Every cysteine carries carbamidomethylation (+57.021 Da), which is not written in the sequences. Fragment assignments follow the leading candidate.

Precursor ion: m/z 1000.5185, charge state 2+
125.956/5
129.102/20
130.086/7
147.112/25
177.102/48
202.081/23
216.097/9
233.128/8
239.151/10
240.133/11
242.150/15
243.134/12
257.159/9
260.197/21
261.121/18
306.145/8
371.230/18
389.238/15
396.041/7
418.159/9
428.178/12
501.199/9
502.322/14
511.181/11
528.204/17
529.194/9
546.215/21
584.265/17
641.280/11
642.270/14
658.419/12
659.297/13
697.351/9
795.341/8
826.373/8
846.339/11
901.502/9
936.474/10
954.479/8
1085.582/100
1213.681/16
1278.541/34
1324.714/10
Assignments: [(1085.582, "y(10)"), (147.112, "y(1)"), (202.081, "b(2)"), (546.215, "b(6)"), (260.197, "y(2)"), (129.102, "y(1)-H2O"), (371.230, "y(3)-H2O"), (584.265, "PSNEGV internal"), (528.204, "b(6)-H2O"), (1213.681, "y(11)"), (242.150, "LQ internal"), (389.238, "y(3)"), (502.322, "y(4)"), (642.270, "b(7)-NH3"), (659.297, "b(7)"), (658.419, "y(6)"), (243.134, "IE internal"), (428.178, "PSNE internal"), (641.280, "b(7)-H2O"), (1324.714, "y(12)-NH3"), (257.159, "QK internal"), (216.097, "NT internal"), (901.502, "y(8)"), (418.159, "b(4)"), (529.194, "b(6)-NH3"), (130.086, "y(1)-NH3")]
Best match: SNTDGALQKPSNEGVIEIK
Confidence: 0.99
Molecular formula: C84H142N24O32
Theoretical neutral mass: 1999.0222 Da
Bonds covered: 12 of 18
Observed mass: 1999.022 Da
Order not fixed by the main ion series: S1-N2, T3-D4, G5-A6, P10-S11, N12-E13, G14-V15

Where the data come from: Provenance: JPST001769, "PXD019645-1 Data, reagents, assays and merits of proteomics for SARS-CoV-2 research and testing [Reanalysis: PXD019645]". Cleaved with trypsin. Which instrument? Orbitrap Fusion Lumos.